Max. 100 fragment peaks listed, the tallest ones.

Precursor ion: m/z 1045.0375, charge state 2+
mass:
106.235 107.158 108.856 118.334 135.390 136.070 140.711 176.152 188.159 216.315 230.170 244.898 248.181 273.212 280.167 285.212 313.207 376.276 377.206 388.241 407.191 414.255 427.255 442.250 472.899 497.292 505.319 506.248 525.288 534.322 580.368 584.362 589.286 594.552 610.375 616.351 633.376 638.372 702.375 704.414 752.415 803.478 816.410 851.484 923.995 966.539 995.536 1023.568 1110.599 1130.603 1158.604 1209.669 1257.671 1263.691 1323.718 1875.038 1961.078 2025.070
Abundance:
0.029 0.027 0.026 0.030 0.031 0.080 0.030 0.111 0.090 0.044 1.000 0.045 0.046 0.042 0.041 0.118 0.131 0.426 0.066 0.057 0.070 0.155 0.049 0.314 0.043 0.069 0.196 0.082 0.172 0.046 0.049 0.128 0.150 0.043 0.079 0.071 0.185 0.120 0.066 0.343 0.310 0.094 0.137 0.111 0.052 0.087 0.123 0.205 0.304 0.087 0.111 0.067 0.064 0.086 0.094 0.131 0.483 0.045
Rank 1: (tmt)-M(ox)EM(ox)INVSGYVAQEK(tmt)
Assignment confidence: 0.99
Chemical formula: C84[13C]8H151N19[15N]2O29S2 | Calculated mass: 2088.0637 Da | Precursor mass error: -1.6 ppm | Share of listed intensity explained: 52% | Backbone bonds with an ion: 12 of 13 | Protein: Lon protease homolog, mitochondrial (LONP1, P36776) | Residues: 653-666 | Taxon: Homo sapiens | Stretches of unproven order: M3-I4
Peak labels: y1 at 376.276, y2 at 505.319, y3 at 633.376, y4 at 704.414, y5 at 803.478, y6 at 966.539, y7 at 1023.568, y8 at 1110.599, y9 at 1209.669, y10 at 1323.718, b1 at 377.206, b2 at 506.248, y3-NH3 at 616.351, b2-CH4SO at 442.250, b3-CH4SO at 589.286, b5-CH4SO at 816.410, internal-VSGY at 407.191, cleaved tag at 230.170

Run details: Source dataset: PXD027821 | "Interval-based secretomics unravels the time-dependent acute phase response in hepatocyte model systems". The sample was prepared from Homo sapiens. Sample conditions: material: secretome (cell culture supernatant). Protease for the digest: trypsin. Tandem mass spectra were obtained on Q Exactive.